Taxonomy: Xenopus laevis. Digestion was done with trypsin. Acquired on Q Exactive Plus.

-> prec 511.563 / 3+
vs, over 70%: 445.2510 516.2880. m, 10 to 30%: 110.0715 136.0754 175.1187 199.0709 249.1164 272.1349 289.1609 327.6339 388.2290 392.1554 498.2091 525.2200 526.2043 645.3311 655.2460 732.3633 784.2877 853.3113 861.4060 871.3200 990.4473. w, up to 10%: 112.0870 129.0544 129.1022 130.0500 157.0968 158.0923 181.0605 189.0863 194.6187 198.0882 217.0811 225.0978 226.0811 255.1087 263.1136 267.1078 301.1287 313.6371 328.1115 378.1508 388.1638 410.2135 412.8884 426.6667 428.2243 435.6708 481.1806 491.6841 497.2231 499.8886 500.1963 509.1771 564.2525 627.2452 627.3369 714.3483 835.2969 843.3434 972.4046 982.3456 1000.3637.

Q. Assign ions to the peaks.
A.
445.2510 y4
516.2880 y5
655.2460 b5-NH3
289.1609 y2
732.3633 y7
784.2877 b6-NH3
110.0715 imm H
175.1187 y1
526.2043 b4-NH3
272.1349 y2-NH3
645.3311 y6
392.1554 b6-H2O++
388.2290 y3
861.4060 y8
525.2200 b4-H2O
327.6339 b5-H2O++
199.0709 int ES-H2O
990.4473 y9
136.0754 imm Y
871.3200 b7-NH3
129.1022 int GV-CO
301.1287 int YH
225.0978 b2-H2O
1000.3637 b8-NH3
435.6708 b7-H2O++
217.0811 int ES
263.1136 b4-H2O++
428.2243 y4-NH3
267.1078 int HE
226.0811 b2-NH3
388.1638 b3-H2O
564.2525 y10++
189.0863 int ES-CO
714.3483 y7-H2O
500.1963 b8-H2O++
112.0870 imm R-NH3
157.0968 int GV
194.6187 y3++
158.0923 y1-NH3

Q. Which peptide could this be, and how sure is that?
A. QNYHEESEAGVNR
Match confidence: 99%
Competing matches: none

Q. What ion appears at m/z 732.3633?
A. The peak at m/z 732.3633 is y7: the last 7 residues (SEAGVNR), charge 1+.

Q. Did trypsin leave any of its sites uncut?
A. Missed cleavages: none.

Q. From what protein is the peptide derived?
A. Ferritin light chain, oocyte isoform (Q7SXA5), residues 9 to 21; it is shared, with other genes numbering 2.